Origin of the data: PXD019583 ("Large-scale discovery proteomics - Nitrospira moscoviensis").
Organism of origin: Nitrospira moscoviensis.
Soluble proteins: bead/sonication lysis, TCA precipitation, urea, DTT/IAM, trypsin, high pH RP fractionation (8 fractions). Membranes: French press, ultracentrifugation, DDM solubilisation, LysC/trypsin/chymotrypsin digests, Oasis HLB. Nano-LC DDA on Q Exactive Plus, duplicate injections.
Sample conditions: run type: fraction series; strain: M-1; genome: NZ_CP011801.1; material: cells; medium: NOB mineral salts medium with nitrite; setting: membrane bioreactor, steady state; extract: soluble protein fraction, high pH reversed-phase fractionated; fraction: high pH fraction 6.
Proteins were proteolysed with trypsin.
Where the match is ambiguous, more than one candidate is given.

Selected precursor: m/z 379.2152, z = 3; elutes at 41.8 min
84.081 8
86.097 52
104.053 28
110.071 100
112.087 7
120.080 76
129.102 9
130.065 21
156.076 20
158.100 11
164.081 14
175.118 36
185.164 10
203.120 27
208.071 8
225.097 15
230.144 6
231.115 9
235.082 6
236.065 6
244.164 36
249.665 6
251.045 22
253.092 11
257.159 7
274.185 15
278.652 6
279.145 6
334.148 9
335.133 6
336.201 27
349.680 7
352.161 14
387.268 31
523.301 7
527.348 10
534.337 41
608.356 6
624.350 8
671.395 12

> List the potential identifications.
N[Deamidated]HVIHFLVR - 0.98

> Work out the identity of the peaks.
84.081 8 none
86.097 52 immonium L/I
104.053 28 none
110.071 100 immonium H
112.087 7 immonium R-NH3
120.080 76 immonium F
129.102 9 none
130.065 21 none
156.076 20 none
158.100 11 none
164.081 14 none
175.118 36 y1
185.164 10 none
203.120 27 none
208.071 8 none
225.097 15 a2
230.144 6 none
231.115 9 none
235.082 6 b2-H2O
236.065 6 b2-NH3
244.164 36 none
249.665 6 none
251.045 22 none
253.092 11 b2
257.159 7 y2-NH3
274.185 15 y2
278.652 6 none
279.145 6 none
334.148 9 b3-H2O
335.133 6 b3-NH3
336.201 27 y5++
349.680 7 none
352.161 14 b3
387.268 31 y3
523.301 7 none
527.348 10 none
534.337 41 y4
608.356 6 none
624.350 8 none
671.395 12 y5